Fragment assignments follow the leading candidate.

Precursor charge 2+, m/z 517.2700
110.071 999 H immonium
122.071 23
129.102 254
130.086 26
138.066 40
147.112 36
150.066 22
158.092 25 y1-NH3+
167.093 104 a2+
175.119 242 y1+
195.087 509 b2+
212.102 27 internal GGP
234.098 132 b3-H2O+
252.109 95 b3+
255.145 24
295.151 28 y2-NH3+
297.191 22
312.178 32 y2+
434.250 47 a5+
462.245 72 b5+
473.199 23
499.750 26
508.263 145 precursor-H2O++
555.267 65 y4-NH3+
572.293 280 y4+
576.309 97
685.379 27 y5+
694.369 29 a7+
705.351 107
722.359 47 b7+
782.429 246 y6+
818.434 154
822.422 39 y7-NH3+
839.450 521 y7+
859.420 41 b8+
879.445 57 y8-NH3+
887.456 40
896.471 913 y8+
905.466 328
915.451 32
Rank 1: HGGPLPYHR - almost certain
Formula: C47H68N16O11 | Calculated monoisotopic mass: 1032.5253 Da | Share of listed intensity explained: 79% | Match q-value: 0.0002 | Stretches of unproven order: P6-Y7

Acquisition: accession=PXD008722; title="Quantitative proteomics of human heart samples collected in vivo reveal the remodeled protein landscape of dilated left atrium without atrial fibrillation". Source organism: Homo sapiens. Recorded for this sample: material: right atrium biopsy; clinical group: mitral valve regurgitation; fraction: 8. Digested with trypsin. Which instrument and fragmentation? Q Exactive and HCD.